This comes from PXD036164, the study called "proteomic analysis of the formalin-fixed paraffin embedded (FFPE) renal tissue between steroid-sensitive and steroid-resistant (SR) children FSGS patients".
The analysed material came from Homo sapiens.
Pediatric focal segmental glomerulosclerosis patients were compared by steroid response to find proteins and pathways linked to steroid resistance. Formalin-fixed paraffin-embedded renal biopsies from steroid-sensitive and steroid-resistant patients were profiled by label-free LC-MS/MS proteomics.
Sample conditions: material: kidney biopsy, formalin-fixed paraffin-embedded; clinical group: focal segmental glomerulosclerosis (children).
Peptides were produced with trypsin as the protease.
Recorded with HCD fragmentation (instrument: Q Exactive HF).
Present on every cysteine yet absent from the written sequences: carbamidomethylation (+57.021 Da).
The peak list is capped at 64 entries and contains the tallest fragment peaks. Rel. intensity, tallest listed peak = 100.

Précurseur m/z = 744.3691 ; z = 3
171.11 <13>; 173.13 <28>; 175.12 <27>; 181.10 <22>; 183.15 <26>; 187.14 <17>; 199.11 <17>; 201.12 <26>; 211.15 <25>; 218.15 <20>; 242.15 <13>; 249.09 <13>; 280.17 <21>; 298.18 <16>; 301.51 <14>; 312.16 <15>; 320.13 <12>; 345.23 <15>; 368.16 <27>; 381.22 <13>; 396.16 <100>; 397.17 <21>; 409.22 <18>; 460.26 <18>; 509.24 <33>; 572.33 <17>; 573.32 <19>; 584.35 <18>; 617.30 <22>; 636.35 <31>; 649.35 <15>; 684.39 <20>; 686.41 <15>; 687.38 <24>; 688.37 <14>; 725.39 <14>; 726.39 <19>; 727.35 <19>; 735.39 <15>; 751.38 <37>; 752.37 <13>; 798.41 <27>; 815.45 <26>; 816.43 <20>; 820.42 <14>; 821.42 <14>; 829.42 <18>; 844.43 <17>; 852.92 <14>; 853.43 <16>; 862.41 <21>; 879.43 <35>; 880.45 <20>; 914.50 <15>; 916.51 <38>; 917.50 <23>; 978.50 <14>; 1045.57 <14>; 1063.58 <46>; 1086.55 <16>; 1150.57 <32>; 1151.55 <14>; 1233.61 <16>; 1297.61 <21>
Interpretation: (fo)-GYFIQPTVFGDVQDGM(ox)TIAK
Estimated probability: 40%
Lower-ranked matches: something unlisted - 60%
Precursor neutral mass: 2230.085 Da
Peak assignments:
171.11 <13> ?; 173.13 <28> ?; 175.12 <27> ?; 181.10 <22> ?; 183.15 <26> ?; 187.14 <17> ?; 199.11 <17> ?; 201.12 <26> y2-NH3; 211.15 <25> ?; 218.15 <20> y2; 242.15 <13> ?; 249.09 <13> b2; 280.17 <21> ?; 298.18 <16> ?; 301.51 <14> ?; 312.16 <15> ?; 320.13 <12> internal FGD; 345.23 <15> ?; 368.16 <27> a3; 381.22 <13> ?; 396.16 <100> b3; 397.17 <21> ?; 409.22 <18> ?; 460.26 <18> ?; 509.24 <33> b4; 572.33 <17> ?; 573.32 <19> ?; 584.35 <18> ?; 617.30 <22> internal PTVFGD; 636.35 <31> y6; 649.35 <15> ?; 684.39 <20> ?; 686.41 <15> ?; 687.38 <24> ?; 688.37 <14> ?; 725.39 <14> ?; 726.39 <19> ?; 727.35 <19> ?; 735.39 <15> ?; 751.38 <37> y7; 752.37 <13> ?; 798.41 <27> ?; 815.45 <26> ?; 816.43 <20> ?; 820.42 <14> ?; 821.42 <14> ?; 829.42 <18> ?; 844.43 <17> ?; 852.92 <14> y16-H2O^2+; 853.43 <16> ?; 862.41 <21> y8-NH3; 879.43 <35> y8; 880.45 <20> ?; 914.50 <15> y9-CH4SO; 916.51 <38> ?; 917.50 <23> ?; 978.50 <14> y9; 1045.57 <14> ?; 1063.58 <46> ?; 1086.55 <16> y11-CH4SO; 1150.57 <32> y11; 1151.55 <14> ?; 1233.61 <16> ?; 1297.61 <21> y12